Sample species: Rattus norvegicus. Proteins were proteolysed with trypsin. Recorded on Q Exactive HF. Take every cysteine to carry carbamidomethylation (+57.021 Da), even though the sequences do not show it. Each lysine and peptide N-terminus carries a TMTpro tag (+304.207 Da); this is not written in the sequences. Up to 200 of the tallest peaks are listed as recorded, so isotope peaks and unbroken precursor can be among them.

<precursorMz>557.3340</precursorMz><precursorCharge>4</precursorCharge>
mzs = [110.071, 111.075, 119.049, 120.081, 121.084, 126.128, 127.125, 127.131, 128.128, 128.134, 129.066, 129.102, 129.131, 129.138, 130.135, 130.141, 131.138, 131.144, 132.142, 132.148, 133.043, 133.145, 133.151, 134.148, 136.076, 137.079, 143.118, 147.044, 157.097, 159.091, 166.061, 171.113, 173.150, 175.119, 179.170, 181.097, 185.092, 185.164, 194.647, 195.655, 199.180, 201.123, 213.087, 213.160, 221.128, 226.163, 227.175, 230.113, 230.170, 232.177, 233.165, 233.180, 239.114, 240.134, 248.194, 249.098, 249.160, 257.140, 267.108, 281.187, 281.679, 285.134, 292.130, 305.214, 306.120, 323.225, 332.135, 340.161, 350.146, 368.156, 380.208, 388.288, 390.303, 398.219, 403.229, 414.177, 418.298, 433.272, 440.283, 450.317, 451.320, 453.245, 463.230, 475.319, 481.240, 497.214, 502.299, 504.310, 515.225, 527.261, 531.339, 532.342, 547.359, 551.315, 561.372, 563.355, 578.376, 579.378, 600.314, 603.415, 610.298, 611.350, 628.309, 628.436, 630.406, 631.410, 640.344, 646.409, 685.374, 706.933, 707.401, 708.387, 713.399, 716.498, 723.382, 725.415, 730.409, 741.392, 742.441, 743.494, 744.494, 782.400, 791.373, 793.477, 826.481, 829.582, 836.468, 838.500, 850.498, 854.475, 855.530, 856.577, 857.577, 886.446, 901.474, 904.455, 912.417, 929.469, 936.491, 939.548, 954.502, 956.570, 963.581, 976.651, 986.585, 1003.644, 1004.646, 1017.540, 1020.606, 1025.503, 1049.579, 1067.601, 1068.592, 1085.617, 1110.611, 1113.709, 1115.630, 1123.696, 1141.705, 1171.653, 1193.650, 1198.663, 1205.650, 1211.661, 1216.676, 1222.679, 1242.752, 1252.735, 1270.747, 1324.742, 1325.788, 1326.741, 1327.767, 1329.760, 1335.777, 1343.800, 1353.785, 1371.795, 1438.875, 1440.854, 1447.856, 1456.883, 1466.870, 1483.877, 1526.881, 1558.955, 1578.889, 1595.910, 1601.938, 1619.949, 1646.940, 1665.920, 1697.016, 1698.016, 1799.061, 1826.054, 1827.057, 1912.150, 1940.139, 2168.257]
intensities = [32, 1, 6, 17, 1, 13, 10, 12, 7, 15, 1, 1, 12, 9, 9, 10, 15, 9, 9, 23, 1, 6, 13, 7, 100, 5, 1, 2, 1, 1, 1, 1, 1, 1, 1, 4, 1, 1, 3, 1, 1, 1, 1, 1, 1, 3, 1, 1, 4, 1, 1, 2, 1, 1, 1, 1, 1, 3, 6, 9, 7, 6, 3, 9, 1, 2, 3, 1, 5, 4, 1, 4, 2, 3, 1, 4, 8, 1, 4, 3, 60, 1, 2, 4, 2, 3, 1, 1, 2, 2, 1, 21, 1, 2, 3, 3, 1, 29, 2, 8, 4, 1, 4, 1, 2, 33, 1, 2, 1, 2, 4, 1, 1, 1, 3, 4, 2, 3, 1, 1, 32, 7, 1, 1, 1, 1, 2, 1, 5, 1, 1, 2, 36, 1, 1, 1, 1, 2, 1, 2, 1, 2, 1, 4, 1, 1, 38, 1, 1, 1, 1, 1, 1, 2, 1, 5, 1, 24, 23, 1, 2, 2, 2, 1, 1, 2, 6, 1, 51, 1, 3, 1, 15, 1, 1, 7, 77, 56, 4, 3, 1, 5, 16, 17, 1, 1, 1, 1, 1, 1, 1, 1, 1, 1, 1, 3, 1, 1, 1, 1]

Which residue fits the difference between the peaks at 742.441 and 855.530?
Between the peaks lies a gap of 113.089, matching leucine or isoleucine (L/I), for which the residue mass is 113.084.

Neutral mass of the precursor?
First m/z − 1.00728, then × 4: 2225.307 Da.

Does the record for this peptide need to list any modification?
Modifications to report: none.

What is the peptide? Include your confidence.
IGGVILFHETLYQK
Estimated confidence: 99%

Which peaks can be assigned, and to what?
y1 +K (451.320), y1(2+) (226.163), y2 +Q (579.378), y3 +Y (742.441), y4 +L (855.530), y5 +T (956.570), y6 +E (1085.617), y7 +H (1222.679), y8(2+) +F (685.374), y10 +IL (1595.910), b1 +I (418.298), b2 +G (475.319), b3 +G (532.342), b4 +V (631.410), b5 +I (744.494), b6 +L (857.577), b7 +F (1004.646), b8 +H (1141.705), b9 +E (1270.747), b10 +T (1371.795), y2-H2O (561.372), y2-NH3(2+) (281.679), y3-NH3 (725.415), y4-NH3 (838.500), y5-NH3 (939.548), y6-H2O (1067.601), y6-NH3 (1068.592), y7-NH3 (1205.650), y10-NH3 (1578.889), b8-H2O (1123.696), b9-H2O (1252.735), b10-H2O (1353.785), b11-H2O (1466.870), a1 (390.303), a4 (603.415), a5 (716.498), a6 (829.582), a7 (976.651), a8 (1113.709), a9 (1242.752), a10 (1343.800), int(GV-CO) (129.102), int(GV) (157.097), int(VI-CO) (185.164), int(IL-CO) (199.180), int(VI) (213.160), int(IL) (227.175), int(HE-CO) (239.114), int(HE-H2O) (249.098), int(FH-CO) (257.140), int(HE) (267.108), int(FH) (285.134), int(YQ) (292.130), int(HET-H2O) (350.146), int(HET) (368.156), int(LFH) (398.219), int(FHE) (414.177), int(HETL) (481.240), int(FHET) (515.225), int(LFHE) (527.261), imm. H (110.071), imm. F (120.081), imm. Y (136.076), tag ion (305.214), reporter (126.128), reporter (127.125), reporter (127.131), reporter (128.128), reporter (128.134), reporter (129.131), reporter (129.138), reporter (130.135), reporter (130.141), reporter (131.138), reporter (131.144), reporter (132.142), reporter (132.148), reporter (133.145), reporter (133.151), reporter (134.148), imm. H isotope (111.075), imm. F isotope (121.084), imm. Y isotope (137.079)